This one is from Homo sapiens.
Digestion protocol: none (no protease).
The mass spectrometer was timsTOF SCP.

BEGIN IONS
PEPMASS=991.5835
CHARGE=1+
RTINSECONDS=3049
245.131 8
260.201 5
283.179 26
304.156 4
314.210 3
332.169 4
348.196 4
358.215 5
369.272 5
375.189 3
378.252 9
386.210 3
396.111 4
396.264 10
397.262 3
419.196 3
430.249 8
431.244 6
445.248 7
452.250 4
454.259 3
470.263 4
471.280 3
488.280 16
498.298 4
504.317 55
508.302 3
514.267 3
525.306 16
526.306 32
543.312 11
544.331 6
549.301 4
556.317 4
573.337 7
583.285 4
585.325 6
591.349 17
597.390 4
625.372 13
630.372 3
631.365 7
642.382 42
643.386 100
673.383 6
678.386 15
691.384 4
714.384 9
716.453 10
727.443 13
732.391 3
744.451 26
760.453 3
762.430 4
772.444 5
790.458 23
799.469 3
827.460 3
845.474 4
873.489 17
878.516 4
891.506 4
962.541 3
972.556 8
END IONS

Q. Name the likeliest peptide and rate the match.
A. SLLSSPFLK
Chance of being right: 99%

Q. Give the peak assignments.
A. {"260.201": "y2", "314.210": "b3", "358.215": "int PFL", "419.196": "int SSPF", "445.248": "int SPFL", "470.263": "b5-18", "488.280": "b5", "504.317": "y4", "573.337": "y5-18", "585.325": "b6", "591.349": "y5", "678.386": "y6", "714.384": "b7-18", "732.391": "b7", "827.460": "b8-18", "845.474": "b8"}

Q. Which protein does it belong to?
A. SLC35A4 upstream open reading frame protein (SLC35A4, L0R6Q1), residues 41 to 49.

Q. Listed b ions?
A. b3, b5, b6, b7 and b8.

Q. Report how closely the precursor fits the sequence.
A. Compared with the calculated m/z (991.5823), the error amounts to +1.3 ppm.